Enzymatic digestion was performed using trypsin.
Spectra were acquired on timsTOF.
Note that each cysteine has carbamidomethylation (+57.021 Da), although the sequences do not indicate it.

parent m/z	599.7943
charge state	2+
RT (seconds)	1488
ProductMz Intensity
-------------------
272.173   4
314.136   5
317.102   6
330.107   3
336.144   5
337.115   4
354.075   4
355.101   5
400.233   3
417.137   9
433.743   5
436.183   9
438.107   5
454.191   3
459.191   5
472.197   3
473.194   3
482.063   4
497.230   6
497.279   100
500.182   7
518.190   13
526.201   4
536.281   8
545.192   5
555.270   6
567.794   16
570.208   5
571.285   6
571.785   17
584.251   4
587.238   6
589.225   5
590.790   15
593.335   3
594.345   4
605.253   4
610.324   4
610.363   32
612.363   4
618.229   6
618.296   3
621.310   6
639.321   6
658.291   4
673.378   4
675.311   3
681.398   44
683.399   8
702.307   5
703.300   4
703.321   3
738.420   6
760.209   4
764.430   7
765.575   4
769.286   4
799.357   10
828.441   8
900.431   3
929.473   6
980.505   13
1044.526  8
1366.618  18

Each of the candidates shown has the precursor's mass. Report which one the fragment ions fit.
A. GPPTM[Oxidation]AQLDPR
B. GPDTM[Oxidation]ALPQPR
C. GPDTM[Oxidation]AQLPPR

The answer is B. The b and y ion matches total 3 for A, 13 for B and 9 for C.

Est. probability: 99%
Annotated peaks:
m/z 272.173: y2
m/z 400.233: y3
m/z 454.191: b5-CH4SO
m/z 497.279: y4
m/z 500.182: b5-H2O
m/z 518.190: b5
m/z 567.794: p-CH4SO++
m/z 571.285: y10++
m/z 589.225: b6
m/z 590.790: p-H2O++
m/z 593.335: y5-NH3
m/z 610.363: y5
m/z 681.398: y6
m/z 702.307: b7
m/z 799.357: b8
m/z 828.441: y7
m/z 929.473: y8
m/z 980.505: y9-CH4SO
m/z 1044.526: y9